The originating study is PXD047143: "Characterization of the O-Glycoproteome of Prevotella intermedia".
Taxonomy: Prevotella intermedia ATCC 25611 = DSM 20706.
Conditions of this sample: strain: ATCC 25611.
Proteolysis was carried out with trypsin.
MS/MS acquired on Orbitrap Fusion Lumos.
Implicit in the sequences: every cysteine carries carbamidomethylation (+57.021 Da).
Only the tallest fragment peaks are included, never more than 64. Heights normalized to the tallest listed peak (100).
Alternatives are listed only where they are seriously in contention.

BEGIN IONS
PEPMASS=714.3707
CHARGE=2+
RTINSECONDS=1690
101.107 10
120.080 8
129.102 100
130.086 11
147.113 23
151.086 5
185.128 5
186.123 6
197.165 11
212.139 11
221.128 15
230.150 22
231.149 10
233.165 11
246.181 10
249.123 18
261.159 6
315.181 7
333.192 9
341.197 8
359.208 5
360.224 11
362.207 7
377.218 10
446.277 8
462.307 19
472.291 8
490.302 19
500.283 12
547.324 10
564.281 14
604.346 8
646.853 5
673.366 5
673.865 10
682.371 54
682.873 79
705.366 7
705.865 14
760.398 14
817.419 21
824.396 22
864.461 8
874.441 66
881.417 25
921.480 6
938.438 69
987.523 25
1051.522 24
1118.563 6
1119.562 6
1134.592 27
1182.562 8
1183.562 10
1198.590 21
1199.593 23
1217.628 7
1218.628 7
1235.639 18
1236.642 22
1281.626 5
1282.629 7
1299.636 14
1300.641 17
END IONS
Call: KTFLGGPYGM[Oxidation]NVK, very high, 99%
Modified residues: oxidation on M10
Theoretical neutral mass: 1426.7279 Da
Error: -0.7 ppm
Intensity explained: 86%
Bond coverage: 11 of 12
Peak annotations:
  147.113 y1
  246.181 y2
  360.224 y3
  564.281 y5
  824.396 y7
  881.417 y8
  938.438 y9
  1051.522 y10
  1198.590 y11
  1299.636 y12
  230.150 b2
  377.218 b3
  490.302 b4
  547.324 b5
  604.346 b6
  864.461 b8
  921.480 b9
  1182.562 b11
  1281.626 b12
  129.102 y1-H2O
  130.086 y1-NH3
  500.283 y5-CH4SO
  760.398 y7-CH4SO
  817.419 y8-CH4SO
  874.441 y9-CH4SO
  987.523 y10-CH4SO
  1134.592 y11-CH4SO
  1235.639 y12-CH4SO
  212.139 b2-H2O
  359.208 b3-H2O
  472.291 b4-H2O
  1118.563 b11-CH4SO
  1217.628 b12-CH4SO
  101.107 a1
  462.307 a4
  682.371 p-CH4SO²⁺
  705.366 p-H2O²⁺
  362.207 int. TFL
  120.080 imm(F)
  682.873 p-CH4SO²⁺ iso1
  1119.562 b11-CH4SO iso1
  1183.562 b11 iso1
  1199.593 y11 iso1
  1218.628 b12-CH4SO iso1
  1236.642 y12-CH4SO iso1
  1282.629 b12 iso1
  1300.641 y12 iso1